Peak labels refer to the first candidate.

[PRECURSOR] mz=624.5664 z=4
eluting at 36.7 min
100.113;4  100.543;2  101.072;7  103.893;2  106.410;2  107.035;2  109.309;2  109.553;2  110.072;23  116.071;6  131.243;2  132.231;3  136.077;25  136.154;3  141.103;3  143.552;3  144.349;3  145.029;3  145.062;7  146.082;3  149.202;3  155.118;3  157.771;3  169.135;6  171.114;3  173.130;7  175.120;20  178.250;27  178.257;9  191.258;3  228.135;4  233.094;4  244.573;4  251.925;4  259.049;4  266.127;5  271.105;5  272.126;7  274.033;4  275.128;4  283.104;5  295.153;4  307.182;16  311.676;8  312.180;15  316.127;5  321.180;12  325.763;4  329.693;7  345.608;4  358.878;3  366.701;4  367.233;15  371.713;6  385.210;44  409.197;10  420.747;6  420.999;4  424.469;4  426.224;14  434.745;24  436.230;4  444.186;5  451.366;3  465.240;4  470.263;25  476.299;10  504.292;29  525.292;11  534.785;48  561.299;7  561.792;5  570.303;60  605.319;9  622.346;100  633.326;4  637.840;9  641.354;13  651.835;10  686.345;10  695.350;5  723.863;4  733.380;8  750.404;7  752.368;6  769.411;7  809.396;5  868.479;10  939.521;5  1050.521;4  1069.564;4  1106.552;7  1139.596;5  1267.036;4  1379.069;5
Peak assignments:
  101.07 imm Q
  110.07 imm H
  136.08 imm Y
  145.06 internal SG
  171.11 internal VA
  175.12 y1
  228.14 internal QV
  266.13 internal HQ
  272.13 internal AEA
  275.13 internal HH
  295.15 y2-17
  311.68 y5^2+
  312.18 y2
  316.13 internal SGGN
  321.18 b3^2+
  367.23 b1
  385.21 b4^2+
  409.20 y3-17
  426.22 y3
  434.75 b5^2+
  436.23 internal HQVA
  470.26 b6^2+
  476.30 a2
  504.29 b2
  525.29 y4
  534.79 b7^2+
  561.30 b8-18^2+
  561.79 b8-17^2+
  570.30 b8^2+
  605.32 y5-17
  622.35 y5
  641.35 b3
  651.84 b9^2+
  686.35 b10-18^2+
  695.35 b10^2+
  723.86 b11^2+
  733.38 y6-17
  750.40 y6
  752.37 b12^2+
  769.41 b4
  809.40 b13^2+
  868.48 b5
  939.52 b6
  1106.55 y10
  1139.60 b8
Suggested sequence: (+229.16)-HHHQVAEAYSGGNQQPVNHR, confident, 99%
Chemical formula: C103[13C]4H160N37[15N]O32 | Precursor error: +8.0 ppm | Explained intensity: 74% | Bond coverage: 19 of 19 | Source protein: Flagellar protein FliT (Dhaf_4162, B8FTS8) | Species: Desulfitobacterium hafniense

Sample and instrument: Material from Desulfitobacterium hafniense DCB-2 was analysed. Sample conditions: strain: DCB-2; material: cells; extract: OFF-Gel peptide fraction; fraction: 10. Digest: trypsin. The instrument in this experiment was Orbitrap Fusion Lumos; ions were fragmented by HCD.